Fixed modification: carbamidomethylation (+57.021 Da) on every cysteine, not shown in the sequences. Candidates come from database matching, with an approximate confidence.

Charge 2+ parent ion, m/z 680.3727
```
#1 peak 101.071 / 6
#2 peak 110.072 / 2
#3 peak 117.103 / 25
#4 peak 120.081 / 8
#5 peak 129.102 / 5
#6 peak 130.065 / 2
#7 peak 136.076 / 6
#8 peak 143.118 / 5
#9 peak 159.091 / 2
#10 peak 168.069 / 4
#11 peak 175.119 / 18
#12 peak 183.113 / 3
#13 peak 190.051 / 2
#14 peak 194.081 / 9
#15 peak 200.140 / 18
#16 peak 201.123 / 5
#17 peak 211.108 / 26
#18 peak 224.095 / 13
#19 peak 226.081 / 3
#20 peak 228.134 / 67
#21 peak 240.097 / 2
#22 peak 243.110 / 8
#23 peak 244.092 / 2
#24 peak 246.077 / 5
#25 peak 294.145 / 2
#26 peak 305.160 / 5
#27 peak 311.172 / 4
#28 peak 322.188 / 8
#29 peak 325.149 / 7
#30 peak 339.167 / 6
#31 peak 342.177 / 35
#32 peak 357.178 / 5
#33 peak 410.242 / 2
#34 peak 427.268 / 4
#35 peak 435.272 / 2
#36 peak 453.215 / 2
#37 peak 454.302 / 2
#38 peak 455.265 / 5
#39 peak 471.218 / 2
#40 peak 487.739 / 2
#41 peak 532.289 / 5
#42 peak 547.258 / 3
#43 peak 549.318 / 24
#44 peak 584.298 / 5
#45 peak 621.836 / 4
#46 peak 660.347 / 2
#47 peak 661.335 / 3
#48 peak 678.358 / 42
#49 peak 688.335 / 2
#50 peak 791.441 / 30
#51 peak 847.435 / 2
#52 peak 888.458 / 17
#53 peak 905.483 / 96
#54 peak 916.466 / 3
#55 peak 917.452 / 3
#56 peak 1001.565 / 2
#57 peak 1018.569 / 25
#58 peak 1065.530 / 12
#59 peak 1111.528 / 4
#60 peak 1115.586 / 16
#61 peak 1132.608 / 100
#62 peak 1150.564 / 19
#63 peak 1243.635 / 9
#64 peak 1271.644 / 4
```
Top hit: VQNINIENLFR
Match confidence: almost certain
Monoisotopic mass: 1358.7306 Da
Precursor error: +0.1 ppm
Explained intensity: 79%
Cleavages seen: 9 of 10
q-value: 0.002
Protein match: Protein S100-A8 (S100a8, P27005)
Location: 46-56
Measured neutral mass: 1358.731 Da
Cleavage: one end was not made by the enzyme
Residues the ladder does not order: V1-Q2
Assigned peaks:
| m/z | ion |
|---|---|
| 175.119 | y1 |
| 322.188 | y2 |
| 435.272 | y3 |
| 549.318 | y4 |
| 678.358 | y5 |
| 791.441 | y6 |
| 905.483 | y7 |
| 1018.569 | y8 |
| 1132.608 | y9 |
| 228.134 | b2 |
| 342.177 | b3 |
| 455.265 | b4 |
| 305.160 | y2-NH3 |
| 532.289 | y4-NH3 |
| 660.347 | y5-H2O |
| 661.335 | y5-NH3 |
| 888.458 | y7-NH3 |
| 1115.586 | y9-NH3 |
| 1243.635 | y10-NH3 |
| 621.836 | y10-H2O++ |
| 211.108 | b2-NH3 |
| 325.149 | b3-NH3 |
| 200.140 | a2 |
| 427.268 | a4 |
| 226.081 | internal EN-H2O |
| 243.110 | internal QN |
| 244.092 | internal EN |
| 339.167 | internal NIE-H2O |
| 357.178 | internal NIE |
| 471.218 | internal NIEN |
| 101.071 | immonium Q |
| 120.081 | immonium F |

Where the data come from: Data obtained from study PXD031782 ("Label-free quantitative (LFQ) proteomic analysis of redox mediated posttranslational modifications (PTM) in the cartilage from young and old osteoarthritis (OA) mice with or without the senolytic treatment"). The sample was sourced from Mus musculus. The sample: strain: C57BL/6; material: knee joint cartilage; health: osteoarthritis (anterior cruciate ligament transection). Proteolytic enzyme: trypsin. Instrument: Q Exactive HF.